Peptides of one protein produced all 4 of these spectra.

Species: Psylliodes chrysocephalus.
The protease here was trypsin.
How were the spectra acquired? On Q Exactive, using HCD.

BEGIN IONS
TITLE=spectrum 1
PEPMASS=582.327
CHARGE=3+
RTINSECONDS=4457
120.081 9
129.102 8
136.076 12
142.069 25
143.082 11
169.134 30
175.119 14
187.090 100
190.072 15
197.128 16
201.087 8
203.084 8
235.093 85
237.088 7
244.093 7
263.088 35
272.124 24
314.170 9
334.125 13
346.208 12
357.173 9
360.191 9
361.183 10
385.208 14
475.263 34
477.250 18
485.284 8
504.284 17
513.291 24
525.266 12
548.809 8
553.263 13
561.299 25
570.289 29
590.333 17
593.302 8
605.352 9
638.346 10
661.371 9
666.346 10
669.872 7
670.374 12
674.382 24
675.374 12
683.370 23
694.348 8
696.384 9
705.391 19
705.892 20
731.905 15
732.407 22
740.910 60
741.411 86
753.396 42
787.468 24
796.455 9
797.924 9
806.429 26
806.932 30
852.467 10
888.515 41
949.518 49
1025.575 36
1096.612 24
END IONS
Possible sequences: {"IGGVNEILPVYLMAQK": "secure, 99%"}
Peak identities: 129.102 [y1-18], 136.076 [Imm-Y], 346.208 [y3], 360.191 [internal PVY], 475.263 [y8^2+], 477.250 [y4], 553.263 [b6-17], 570.289 [b6], 590.333 [y5], 666.346 [b7-17], 683.370 [b7], 753.396 [y6], 796.455 [b8], 852.467 [y7], 949.518 [y8]
Probably co-isolated: MMAAELAHTLLSLGER (3+), giving 175.119 [y1], 263.088 [b2], 334.125 [b3], 361.183 [y3], 561.299 [y5], 674.382 [y6], 787.468 [y7], 888.515 [y8], 1025.575 [y9], 1096.612 [y10]

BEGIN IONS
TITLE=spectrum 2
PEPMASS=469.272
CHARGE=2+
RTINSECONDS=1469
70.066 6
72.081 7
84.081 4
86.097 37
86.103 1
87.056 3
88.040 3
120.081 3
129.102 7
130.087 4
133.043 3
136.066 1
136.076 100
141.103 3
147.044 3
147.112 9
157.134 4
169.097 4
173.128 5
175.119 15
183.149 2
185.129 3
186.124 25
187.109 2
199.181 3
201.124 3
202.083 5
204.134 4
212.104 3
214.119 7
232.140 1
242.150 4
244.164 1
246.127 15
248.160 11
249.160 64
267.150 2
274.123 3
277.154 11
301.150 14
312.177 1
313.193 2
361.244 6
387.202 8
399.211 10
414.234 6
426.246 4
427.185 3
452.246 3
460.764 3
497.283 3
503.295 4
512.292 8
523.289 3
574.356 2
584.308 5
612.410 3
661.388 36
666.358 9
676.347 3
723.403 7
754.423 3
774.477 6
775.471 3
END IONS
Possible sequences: {"YLSNVITK": "secure, 99%"}
Peak identities: 72.081 [Imm-V], 84.081 [Imm-K-17], 86.097 [Imm-L/I], 87.056 [Imm-N], 129.102 [y1-18], 130.087 [y1-17], 136.076 [Imm-Y], 147.112 [y1], 173.128 [internal LS-28], 186.124 [internal NV-28], 201.124 [internal LS], 202.083 [internal SN], 214.119 [internal NV], 248.160 [y2], 249.160 [a2], 277.154 [b2], 301.150 [internal SNV], 361.244 [y3], 414.234 [internal LSNV], 574.356 [y5], 661.388 [y6], 774.477 [y7]

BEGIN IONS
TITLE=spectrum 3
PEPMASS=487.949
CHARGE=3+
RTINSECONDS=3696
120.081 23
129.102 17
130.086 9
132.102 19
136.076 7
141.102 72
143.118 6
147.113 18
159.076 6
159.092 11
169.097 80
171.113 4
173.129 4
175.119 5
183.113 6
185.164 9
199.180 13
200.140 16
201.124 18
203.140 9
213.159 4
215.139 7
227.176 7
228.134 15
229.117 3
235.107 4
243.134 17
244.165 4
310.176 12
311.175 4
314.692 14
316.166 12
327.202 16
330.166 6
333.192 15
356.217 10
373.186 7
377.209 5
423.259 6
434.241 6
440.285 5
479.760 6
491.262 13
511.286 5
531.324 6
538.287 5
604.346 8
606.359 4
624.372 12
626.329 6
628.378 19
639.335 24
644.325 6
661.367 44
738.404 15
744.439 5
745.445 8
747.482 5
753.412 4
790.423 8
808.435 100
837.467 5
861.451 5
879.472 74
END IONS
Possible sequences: {"NLVIGQVVTDIYK": "secure, 99%"}
Peak identities: 129.102 [y1-18], 130.086 [y1-17], 136.076 [Imm-Y], 147.113 [y1], 200.140 [a2], 228.134 [b2], 310.176 [y2], 327.202 [b3], 423.259 [y3], 440.285 [b4], 538.287 [y4], 639.335 [y5], 738.404 [y6], 837.467 [y7]

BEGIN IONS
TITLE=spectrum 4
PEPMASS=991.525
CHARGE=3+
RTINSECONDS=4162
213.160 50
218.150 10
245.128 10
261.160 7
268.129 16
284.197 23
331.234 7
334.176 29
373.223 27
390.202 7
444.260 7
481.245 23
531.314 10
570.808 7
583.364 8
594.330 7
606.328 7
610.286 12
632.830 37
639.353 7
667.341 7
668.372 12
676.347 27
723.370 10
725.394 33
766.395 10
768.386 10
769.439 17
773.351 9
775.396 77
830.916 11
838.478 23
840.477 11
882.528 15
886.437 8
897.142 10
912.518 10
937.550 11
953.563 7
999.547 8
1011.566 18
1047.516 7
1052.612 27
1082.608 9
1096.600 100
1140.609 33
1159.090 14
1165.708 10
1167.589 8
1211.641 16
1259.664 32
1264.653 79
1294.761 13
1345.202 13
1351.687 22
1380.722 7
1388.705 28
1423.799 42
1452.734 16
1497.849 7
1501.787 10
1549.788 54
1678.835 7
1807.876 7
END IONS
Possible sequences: {"VLAPFKPLWIEEPTSPDDVLGHAEIAK": "probable, 90%"}
Peak identities: 213.160 [b2], 218.150 [y2], 245.128 [internal PF], 284.197 [b3], 331.234 [y3], 373.223 [internal PFK], 444.260 [internal APFK], 531.314 [y5], 583.364 [b10^2+], 632.830 [y12^2+], 639.353 [internal PLWIE], 667.341 [y13-18^2+], 668.372 [y6], 676.347 [y13^2+], 725.394 [y7], 766.395 [y15-18^2+], 769.439 [internal PFKPLW], 775.396 [y15^2+], 830.916 [y16-18^2+], 838.478 [y8], 937.550 [y9], 1159.090 [y21^2+], 1165.708 [b10], 1264.653 [y12], 1294.761 [b11], 1345.202 [y24^2+], 1351.687 [y13], 1380.722 [y25^2+], 1423.799 [b12], 1452.734 [y14], 1549.788 [y15], 1678.835 [y16], 1807.876 [y17]

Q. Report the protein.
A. Mitochondrial enolase superfamily member 1 (PSYICH_LOCUS1405, A0A9P0G2T3).

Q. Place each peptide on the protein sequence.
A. NLVIGQVVTDIYK (174-186), YLSNVITK (254-261), VLAPFKPLWIEEPTSPDDVLGHAEIAK (366-392), IGGVNEILPVYLMAQK (432-447).

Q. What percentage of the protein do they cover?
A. 64/551 residues (12%).